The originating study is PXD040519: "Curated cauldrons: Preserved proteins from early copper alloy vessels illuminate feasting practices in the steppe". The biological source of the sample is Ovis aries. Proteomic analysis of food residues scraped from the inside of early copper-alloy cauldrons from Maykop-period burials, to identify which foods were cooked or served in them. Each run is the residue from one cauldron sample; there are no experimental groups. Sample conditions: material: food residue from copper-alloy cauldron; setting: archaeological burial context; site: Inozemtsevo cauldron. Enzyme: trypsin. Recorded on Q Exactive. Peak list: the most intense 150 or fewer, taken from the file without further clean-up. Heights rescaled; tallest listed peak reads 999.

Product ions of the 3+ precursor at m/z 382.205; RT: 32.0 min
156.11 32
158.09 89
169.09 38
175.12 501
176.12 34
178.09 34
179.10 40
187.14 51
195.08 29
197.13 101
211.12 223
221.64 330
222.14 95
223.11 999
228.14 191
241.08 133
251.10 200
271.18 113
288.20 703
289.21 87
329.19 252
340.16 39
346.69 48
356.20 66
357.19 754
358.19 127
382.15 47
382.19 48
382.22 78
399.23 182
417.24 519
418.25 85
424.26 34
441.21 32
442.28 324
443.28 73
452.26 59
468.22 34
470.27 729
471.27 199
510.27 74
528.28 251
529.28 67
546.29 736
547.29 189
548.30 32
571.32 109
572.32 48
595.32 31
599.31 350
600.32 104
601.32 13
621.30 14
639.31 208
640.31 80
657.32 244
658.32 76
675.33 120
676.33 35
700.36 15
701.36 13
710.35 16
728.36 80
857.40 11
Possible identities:
- ARQ(+0.98)LEEELR - 99%
PTMs: deamidation on Q3
Molecular formula: C47H81N15O18
Share of listed intensity explained: 73%
Cleavages seen: 7 of 8
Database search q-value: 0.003
Stretches of unproven order: A1-R2
Annotation: 158.09 [y1-NH3], 175.12 [y1], 176.12 [y1 iso1], 179.10 [b3++], 211.12 [b2-NH3], 228.14 [b2], 271.18 [y2-NH3], 288.20 [y2], 289.21 [y2 iso1], 329.19 [a3], 340.16 [b3-NH3], 357.19 [b3], 358.19 [b3 iso1], 399.23 [y3-H2O], 417.24 [y3], 418.25 [y3 iso1], 442.28 [a4], 443.28 [a4 iso1], 452.26 [b4-H2O], 470.27 [b4], 471.27 [b4 iso1], 528.28 [y4-H2O], 529.28 [y4-H2O iso1], 546.29 [y4], 547.29 [y4 iso1], 548.30 [y4 iso2], 571.32 [a5], 572.32 [a5 iso1], 599.31 [b5], 600.32 [b5 iso1], 601.32 [b5 iso2], 657.32 [y5-H2O], 658.32 [y5-H2O iso1], 675.33 [y5], 676.33 [y5 iso1], 700.36 [a6], 701.36 [a6 iso1], 710.35 [b6-H2O], 728.36 [b6], 857.40 [b7]